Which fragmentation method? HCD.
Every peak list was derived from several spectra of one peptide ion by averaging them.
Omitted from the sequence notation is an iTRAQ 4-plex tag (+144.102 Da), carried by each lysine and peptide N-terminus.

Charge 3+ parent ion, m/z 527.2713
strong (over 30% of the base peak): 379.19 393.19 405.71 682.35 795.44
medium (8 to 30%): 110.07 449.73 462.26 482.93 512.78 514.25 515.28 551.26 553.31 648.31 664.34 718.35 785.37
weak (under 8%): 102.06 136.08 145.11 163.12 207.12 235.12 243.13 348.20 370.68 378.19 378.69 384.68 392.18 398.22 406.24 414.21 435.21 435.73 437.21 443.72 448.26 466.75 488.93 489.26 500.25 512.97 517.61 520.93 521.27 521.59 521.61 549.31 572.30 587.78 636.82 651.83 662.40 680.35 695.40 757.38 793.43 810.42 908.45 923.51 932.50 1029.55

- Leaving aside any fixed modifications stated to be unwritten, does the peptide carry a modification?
  No modification to report.

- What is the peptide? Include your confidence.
  YENPHIEFKD
Posterior probability: 0.99

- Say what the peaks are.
  imm. E = 102.06 | imm. H = 110.07 | imm. Y = 136.08 | tag ion = 145.11 | internal PH-28 = 207.12 | internal PH = 235.12 | internal IE = 243.13 | internal PHI = 348.20 | b5-17^2+ = 384.68 | b5^2+ = 393.19 | y5^2+ = 398.22 | y2 = 406.24 | b2 = 437.21 | b6^2+ = 449.73 | y6^2+ = 466.75 | b7^2+ = 514.25 | y7^2+ = 515.28 | precursor-18^3+ = 521.27 | precursor-17^3+ = 521.59 | internal EFK = 549.31 | b3 = 551.26 | y3 = 553.31 | y8^2+ = 572.30 | b8^2+ = 587.78 | y9^2+ = 636.82 | b4 = 648.31 | internal IEFK = 662.40 | y4-18 = 664.34 | y4 = 682.35 | a5 = 757.38 | b5 = 785.37 | y5 = 795.44 | y6 = 932.50 | y7 = 1029.55

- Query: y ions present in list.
  y2, y3, y4, y5, y6, y7, y8 and y9.